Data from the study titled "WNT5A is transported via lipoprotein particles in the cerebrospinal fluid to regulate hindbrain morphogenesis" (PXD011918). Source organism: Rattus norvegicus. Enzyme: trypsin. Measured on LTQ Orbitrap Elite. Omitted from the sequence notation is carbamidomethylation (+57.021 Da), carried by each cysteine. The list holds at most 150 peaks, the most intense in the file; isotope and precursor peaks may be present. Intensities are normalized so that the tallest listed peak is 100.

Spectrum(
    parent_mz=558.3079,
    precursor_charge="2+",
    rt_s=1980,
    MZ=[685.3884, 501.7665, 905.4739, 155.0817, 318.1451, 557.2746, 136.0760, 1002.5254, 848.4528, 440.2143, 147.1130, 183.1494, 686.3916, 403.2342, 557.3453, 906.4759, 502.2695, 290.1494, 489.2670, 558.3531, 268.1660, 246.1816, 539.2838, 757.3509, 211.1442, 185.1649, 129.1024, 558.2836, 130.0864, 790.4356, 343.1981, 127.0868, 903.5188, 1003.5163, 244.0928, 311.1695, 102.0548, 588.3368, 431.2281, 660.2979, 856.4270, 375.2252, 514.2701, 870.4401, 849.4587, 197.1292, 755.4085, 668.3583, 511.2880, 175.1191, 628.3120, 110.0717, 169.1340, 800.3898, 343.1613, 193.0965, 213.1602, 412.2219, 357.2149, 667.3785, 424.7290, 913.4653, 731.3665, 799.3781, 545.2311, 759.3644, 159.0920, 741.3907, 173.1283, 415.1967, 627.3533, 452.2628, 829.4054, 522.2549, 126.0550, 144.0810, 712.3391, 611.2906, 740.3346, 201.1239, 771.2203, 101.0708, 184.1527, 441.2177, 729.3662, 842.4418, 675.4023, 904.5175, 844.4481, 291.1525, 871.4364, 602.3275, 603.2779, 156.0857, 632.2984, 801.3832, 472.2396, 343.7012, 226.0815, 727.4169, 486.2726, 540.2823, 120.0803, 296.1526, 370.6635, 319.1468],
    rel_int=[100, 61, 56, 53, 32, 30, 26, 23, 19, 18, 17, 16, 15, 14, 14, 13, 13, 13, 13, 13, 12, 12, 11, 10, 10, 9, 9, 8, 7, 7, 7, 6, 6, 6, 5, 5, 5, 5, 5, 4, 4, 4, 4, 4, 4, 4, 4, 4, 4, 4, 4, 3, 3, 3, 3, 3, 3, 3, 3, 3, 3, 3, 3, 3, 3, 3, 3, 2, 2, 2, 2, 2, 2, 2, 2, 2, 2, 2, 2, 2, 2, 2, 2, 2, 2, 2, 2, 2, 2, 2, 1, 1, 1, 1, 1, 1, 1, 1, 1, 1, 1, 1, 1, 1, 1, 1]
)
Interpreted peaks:
- y1+ +K, 147.1130
- y2+ +V, 246.1816
- y3+ +E, 375.2252
- y4+ +N, 489.2670
- y5+ +V, 588.3368
- y6+ +P, 685.3884
- y6++, 343.1981
- y7+ +Y, 848.4528
- y7++, 424.7290
- y8+ +G, 905.4739
- y9+ +P, 1002.5254
- y9++, 501.7665
- b2+ +LP, 211.1442
- b3+ +G, 268.1660
- b4+ +Y, 431.2281
- b6+ +PV, 627.3533
- b7+ +N, 741.3907
- b8+ +E, 870.4401
- y1-H2O+, 129.1024
- y1-NH3+, 130.0864
- y3-H2O+, 357.2149
- y4-NH3+, 472.2396
- y6-H2O+, 667.3785
- y6-NH3+, 668.3583
- a2+, 183.1494
- a4+, 403.2342
- a8+, 842.4418
- int PG-CO, 127.0868
- int PG, 155.0817
- int PV-CO, 169.1340
- int PV, 197.1292
- int NE-H2O, 226.0815
- int NE, 244.0928
- int PVN, 311.1695
- int PGY, 318.1451
- int VNE, 343.1613
- int PGYP, 415.1967
- int PVNE, 440.2143
- int PGYPV, 514.2701
- int PVNEV, 539.2838
- int PGYPVN, 628.3120
- imm E, 102.0548
- imm Y, 136.0760
- int PG iso1, 156.0857
- a2+ iso1, 184.1527
- int PGY iso1, 319.1468
- y6++ iso1, 343.7012
- int PVNE iso1, 441.2177
- y9++ iso1, 502.2695
- int PVNEV iso1, 540.2823
- y6+ iso1, 686.3916
- y7+ iso1, 849.4587
- b8+ iso1, 871.4364
- y8+ iso1, 906.4759
Top candidate: LPGYPVNEVK
Confidence in the match: near certain
Mods: none
Elemental formula: C52H82N12O15
Calculated monoisotopic mass: 1114.6023 Da
Share of listed intensity explained: 75%
Protein match: Progranulin (Grn, P23785)
Location: 271-280
Protein's organism: Rattus norvegicus
Measured neutral mass: 1114.601 Da
Stretches of unproven order: none